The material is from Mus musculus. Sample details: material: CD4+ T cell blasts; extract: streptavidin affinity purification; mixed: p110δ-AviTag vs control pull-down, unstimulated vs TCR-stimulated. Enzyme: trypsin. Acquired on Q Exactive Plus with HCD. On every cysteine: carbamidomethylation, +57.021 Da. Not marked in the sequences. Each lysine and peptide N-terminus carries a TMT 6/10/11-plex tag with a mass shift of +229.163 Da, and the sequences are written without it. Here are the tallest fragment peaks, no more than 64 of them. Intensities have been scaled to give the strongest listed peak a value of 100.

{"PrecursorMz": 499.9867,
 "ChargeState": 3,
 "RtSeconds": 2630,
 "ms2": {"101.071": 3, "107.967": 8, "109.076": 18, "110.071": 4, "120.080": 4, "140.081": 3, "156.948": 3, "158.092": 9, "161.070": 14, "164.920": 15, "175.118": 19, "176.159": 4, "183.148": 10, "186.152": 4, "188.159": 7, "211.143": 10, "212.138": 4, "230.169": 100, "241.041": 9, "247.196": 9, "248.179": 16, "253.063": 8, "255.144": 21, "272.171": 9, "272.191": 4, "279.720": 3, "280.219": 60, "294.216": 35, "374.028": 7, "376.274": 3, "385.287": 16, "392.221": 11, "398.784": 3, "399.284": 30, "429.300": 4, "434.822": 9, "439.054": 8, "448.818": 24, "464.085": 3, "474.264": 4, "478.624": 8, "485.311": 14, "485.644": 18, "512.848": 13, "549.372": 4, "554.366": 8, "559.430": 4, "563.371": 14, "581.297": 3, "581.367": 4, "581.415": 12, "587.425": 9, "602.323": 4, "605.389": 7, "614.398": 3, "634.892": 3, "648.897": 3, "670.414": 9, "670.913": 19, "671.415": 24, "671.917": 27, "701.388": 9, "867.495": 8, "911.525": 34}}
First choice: KPLVQTTPR
Confidence: 99%
Molecular formula: C62[13C]8H122N16[15N]2O17; Monoisotopic mass: 1496.9444 Da; Precursor mass error: -4.1 ppm; Bond coverage: 7 of 8; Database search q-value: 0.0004; Taxon: Mus musculus; Measured neutral mass: 1496.938 Da
Interpreted peaks: 175.12 = y1 +R; 272.17 = y2 +P; 474.26 = y4 +TT; 602.32 = y5 +Q; 701.39 = y6 +V; 911.53 = y8 +PL; 587.43 = b1 +K; 294.22 = b1²⁺; 399.28 = b3²⁺ +PL; 448.82 = b4²⁺ +V; 512.85 = b5²⁺ +Q; 563.37 = b6²⁺ +T; 158.09 = y1-NH3; 255.14 = y2-NH3; 554.37 = b6-H2O²⁺; 559.43 = a1; 101.07 = immonium Q; 230.17 = whole tag